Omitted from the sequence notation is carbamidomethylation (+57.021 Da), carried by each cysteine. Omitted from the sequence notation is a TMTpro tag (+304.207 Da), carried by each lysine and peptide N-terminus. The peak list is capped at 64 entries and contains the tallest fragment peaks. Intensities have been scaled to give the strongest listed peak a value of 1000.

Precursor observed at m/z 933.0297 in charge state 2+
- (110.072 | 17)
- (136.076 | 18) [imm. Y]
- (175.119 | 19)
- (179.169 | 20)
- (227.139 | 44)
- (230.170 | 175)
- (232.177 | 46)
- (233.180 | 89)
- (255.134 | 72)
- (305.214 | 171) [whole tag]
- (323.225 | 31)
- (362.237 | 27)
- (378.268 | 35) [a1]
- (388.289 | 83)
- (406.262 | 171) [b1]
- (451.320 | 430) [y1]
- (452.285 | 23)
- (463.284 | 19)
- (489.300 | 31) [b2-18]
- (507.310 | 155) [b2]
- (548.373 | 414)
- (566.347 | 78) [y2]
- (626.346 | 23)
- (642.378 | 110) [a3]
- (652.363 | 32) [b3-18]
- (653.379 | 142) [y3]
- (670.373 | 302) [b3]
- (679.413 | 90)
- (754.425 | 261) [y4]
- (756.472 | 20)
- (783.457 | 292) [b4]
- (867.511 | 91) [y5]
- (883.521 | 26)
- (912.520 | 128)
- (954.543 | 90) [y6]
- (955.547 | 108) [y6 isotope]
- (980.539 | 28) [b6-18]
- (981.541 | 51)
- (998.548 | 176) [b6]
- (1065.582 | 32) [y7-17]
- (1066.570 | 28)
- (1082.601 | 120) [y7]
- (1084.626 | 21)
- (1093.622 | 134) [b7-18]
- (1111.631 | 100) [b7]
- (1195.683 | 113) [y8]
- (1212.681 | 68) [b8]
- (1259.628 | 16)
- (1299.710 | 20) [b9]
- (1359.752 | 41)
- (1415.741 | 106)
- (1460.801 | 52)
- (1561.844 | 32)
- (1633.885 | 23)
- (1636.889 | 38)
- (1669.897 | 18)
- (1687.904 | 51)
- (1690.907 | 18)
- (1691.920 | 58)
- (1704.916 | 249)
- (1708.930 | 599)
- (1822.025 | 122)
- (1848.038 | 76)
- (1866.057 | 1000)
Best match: TTYIQSITSDK (99%)
Calculated monoisotopic mass: 1864.0439 Da | Error: +0.5 ppm | From protein: Apolipoprotein B-100 (APOB, A0A9F3QUS3) | Protein positions: 1477-1487 | Taxon: Python bivittatus

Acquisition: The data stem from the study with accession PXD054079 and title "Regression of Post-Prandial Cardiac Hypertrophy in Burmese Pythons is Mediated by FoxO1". The sample originates from Python bivittatus. Recorded for this sample: material: heart ventricle tissue; mixed: pooled feeding timepoints (TMT multiplex). The digesting enzyme was trypsin. The mass spectrometer used for acquisition was Q Exactive HF-X. Note that fragments of known charge are reported as if singly charged.